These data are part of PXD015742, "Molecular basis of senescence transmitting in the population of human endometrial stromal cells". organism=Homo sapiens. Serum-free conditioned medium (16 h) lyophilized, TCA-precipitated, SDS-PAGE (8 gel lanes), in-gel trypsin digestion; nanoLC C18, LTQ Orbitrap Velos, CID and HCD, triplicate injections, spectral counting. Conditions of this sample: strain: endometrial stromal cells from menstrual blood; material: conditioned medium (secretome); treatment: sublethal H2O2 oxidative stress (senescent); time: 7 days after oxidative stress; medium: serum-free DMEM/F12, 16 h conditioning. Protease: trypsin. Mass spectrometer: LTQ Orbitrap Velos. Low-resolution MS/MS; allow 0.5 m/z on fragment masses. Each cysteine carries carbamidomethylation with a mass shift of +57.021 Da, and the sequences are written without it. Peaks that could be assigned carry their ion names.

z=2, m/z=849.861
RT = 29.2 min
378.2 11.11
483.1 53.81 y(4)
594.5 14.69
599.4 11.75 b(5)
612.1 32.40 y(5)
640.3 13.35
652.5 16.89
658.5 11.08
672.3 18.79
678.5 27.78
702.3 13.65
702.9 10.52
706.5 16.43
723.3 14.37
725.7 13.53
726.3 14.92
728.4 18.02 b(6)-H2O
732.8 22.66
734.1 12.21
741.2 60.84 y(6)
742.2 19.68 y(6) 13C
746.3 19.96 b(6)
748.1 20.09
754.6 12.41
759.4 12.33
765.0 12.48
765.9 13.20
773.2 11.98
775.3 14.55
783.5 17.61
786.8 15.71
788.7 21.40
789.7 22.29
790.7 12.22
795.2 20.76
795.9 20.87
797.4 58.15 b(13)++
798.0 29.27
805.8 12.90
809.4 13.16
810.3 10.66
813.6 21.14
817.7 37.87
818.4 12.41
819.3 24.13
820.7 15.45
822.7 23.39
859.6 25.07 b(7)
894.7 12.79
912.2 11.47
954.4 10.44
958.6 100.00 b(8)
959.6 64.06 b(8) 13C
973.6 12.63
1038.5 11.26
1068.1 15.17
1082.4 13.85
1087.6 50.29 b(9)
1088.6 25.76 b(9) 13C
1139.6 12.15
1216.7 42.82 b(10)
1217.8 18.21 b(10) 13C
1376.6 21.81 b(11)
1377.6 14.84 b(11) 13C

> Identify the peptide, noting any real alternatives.
KDIQNM[Oxidation]IVEECGCS (99%)